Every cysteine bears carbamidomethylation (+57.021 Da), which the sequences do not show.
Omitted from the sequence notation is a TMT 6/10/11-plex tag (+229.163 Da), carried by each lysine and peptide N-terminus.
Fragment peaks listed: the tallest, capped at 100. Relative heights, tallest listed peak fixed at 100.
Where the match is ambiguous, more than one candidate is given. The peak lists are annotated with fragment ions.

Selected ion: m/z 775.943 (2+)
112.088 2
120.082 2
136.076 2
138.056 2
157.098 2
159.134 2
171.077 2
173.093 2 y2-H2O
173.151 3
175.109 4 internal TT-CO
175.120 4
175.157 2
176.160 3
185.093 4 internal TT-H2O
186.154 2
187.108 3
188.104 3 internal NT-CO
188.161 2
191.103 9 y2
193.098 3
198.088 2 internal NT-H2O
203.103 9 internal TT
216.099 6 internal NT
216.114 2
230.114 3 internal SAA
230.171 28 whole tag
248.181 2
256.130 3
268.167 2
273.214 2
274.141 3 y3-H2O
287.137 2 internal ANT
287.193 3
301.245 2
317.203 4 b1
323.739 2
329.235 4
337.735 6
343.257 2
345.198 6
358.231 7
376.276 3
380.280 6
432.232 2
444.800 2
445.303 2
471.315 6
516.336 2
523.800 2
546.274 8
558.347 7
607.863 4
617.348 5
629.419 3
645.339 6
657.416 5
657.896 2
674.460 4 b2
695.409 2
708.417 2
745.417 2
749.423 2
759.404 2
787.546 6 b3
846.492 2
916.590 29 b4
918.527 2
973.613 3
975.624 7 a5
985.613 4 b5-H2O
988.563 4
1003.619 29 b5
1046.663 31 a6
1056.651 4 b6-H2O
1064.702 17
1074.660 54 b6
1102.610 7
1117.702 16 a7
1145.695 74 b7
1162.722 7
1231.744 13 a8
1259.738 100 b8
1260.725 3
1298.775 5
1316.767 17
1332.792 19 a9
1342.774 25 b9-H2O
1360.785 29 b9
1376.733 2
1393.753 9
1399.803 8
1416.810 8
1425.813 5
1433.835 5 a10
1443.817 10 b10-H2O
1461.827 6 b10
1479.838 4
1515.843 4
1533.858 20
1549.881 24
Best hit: SKIESAANTTA
Chance of being right: 99%
Monoisotopic mass: 1549.8717 Da | Share of listed intensity explained: 64% | Bond coverage: 10 of 10 | Taxon: Cupriavidus necator | Measured neutral mass: 1549.871 Da | Cleavage: one end was not made by the enzyme | Residues the ladder does not order: none

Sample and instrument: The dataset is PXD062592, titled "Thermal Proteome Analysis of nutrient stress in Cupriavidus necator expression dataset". The sample derives from Cupriavidus necator H16. The study examines how Cupriavidus necator H16 responds to nitrogen limitation, which induces PHA bioplastic production. Cells were grown 48 h in minimal gluconate medium with full or limited ammonium. They were compared by expression proteomics and by TMT-labelled thermal proteome profiling of intact cells across a heat gradient. Digestion was done with trypsin. The mass spectrometer used for acquisition was Q Exactive. Fragment m/z values are singly charged equivalents where a charge could be assigned, and as recorded otherwise.